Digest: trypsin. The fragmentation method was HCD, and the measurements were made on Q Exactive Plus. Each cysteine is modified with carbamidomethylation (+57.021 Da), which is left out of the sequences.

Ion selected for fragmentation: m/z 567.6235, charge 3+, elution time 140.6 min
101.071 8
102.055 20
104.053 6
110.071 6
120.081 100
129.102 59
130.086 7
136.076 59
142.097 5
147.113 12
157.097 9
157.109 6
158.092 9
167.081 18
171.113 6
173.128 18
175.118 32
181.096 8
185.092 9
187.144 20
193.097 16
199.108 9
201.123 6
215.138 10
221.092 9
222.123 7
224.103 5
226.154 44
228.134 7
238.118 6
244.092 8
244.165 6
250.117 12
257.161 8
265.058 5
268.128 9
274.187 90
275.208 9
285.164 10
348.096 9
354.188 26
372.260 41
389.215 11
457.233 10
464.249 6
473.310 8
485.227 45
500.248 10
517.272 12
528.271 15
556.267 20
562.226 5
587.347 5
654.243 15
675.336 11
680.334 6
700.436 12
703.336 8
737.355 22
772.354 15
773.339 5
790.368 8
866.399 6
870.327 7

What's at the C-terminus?
Lysine, written K.

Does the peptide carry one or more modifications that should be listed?
Yes, this peptide has phosphorylation on S3.

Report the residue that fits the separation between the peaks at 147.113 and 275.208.
The separation is 128.095, consistent with lysine (K) at residue mass 128.095.

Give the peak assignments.
101.071	Imm-Q
104.053	Imm-M
120.081	Imm-F
129.102	y1-H2O
130.086	y1-NH3
147.113	y1
275.208	y2
285.164	b2
354.188	b3-H3PO4
372.260	y3
473.310	y4
485.227	b4-H3PO4
556.267	b5-H3PO4
587.347	y5
654.243	b5
700.436	y6
703.336	b6-H3PO4
790.368	b7-H3PO4
870.327	b7-H2O

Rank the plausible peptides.
1. RQS(ph)MAFSILNTPKK | 99%

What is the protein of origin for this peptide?
Nuclear mitotic apparatus protein 1 (NUMA1, Q14980), residues 2045 to 2058.

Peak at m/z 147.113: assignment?
m/z 147.113: y1, the last residue (K), charge 1+.